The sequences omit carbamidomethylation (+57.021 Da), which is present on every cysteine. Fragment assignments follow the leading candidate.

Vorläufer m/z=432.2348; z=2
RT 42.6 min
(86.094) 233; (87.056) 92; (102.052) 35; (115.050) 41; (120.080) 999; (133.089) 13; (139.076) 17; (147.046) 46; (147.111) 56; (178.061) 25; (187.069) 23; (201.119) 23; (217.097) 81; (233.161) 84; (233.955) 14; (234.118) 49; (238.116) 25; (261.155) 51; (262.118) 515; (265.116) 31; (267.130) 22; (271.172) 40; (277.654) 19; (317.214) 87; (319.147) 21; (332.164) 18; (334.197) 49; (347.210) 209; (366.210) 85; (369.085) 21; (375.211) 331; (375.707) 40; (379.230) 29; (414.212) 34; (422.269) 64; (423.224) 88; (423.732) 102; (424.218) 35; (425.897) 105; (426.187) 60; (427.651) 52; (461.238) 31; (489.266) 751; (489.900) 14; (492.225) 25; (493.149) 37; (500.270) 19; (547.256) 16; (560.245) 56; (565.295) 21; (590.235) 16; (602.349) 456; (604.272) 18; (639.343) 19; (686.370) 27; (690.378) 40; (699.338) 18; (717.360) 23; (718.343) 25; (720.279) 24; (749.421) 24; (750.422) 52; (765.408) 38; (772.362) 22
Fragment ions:
* 86.094 = immonium L/I
* 87.056 = a2+
* 115.050 = b2+
* 120.080 = immonium F
* 147.111 = y1+
* 262.118 = b3+
* 317.214 = y3+
* 366.210 = y7-H2O++
* 375.211 = y7++
* 414.212 = b5-H2O+
* 423.224 = precursor-H2O++
* 489.266 = y5+
* 547.256 = b6+
* 602.349 = y6+
* 604.272 = b7+
* 699.338 = b8-H2O+
* 717.360 = b8+
* 749.421 = y7+
Sequence: GGFLGDGIK
Confidence in the match: 98%
Modified residues: none | Calculated monoisotopic mass: 862.4549 Da | Error: +0.2 ppm | Matched intensity: 67% | Cleavages seen: 6 of 8 | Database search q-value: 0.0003 | Source protein: Glutathione peroxidase (L484_024694, W9RT74) | Location: 123-131 | Observed mass: 862.455 Da | Order not fixed by the main ion series: G5-D6

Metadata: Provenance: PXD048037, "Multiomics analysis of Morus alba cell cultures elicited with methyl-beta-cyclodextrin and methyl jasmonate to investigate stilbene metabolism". The sample was taken from Morus alba. Experimental condition: material: suspension culture cells; extract: total protein, phenol extraction, tryptic digest; treatment: control (unelicited); time: 72 h. Digestion enzyme: trypsin. The instrument was 6550 iFunnel Q-TOF LC/MS, and the fragmentation method was CID.